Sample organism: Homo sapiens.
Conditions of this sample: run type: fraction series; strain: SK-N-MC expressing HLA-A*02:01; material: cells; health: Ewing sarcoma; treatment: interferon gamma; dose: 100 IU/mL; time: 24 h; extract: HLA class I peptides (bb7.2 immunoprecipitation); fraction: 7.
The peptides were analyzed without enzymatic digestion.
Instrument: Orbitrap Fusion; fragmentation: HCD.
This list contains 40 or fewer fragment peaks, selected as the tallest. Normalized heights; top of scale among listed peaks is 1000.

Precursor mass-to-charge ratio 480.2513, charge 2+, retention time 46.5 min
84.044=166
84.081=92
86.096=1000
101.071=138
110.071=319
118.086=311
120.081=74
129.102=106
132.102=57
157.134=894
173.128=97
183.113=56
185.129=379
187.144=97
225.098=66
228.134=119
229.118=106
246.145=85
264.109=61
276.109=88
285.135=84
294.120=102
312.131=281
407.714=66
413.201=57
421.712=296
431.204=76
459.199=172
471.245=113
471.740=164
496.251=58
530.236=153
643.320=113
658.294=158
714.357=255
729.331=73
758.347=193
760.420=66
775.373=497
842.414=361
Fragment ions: y1 118.086, y2 246.145, y7 775.373, b2 185.129, b5 496.251, b6 643.320, b7 714.357, b8 842.414, b8++ 421.712, y2-H2O 228.134, y2-NH3 229.118, y7-NH3 758.347, b8-NH3++ 413.201, a2 157.134, p-H2O++ 471.245, p-NH3++ 471.740, internal SH 225.098, internal HF 285.135, internal SSH-H2O 294.120, internal SSH 312.131, internal SSHF 459.199, Imm-Q-NH3 84.044, Imm-L/I 86.096, Imm-Q 101.071, Imm-H 110.071, Imm-F 120.081
Possible peptides:
1. ALSSHFAQV, probability 0.99
PTMs: none
Error: +0.9 ppm
Explained intensity: 84%
Bond coverage: 5 of 8
Taxon: Homo sapiens
Order not shown by the fragments: A1-L2, S3-H5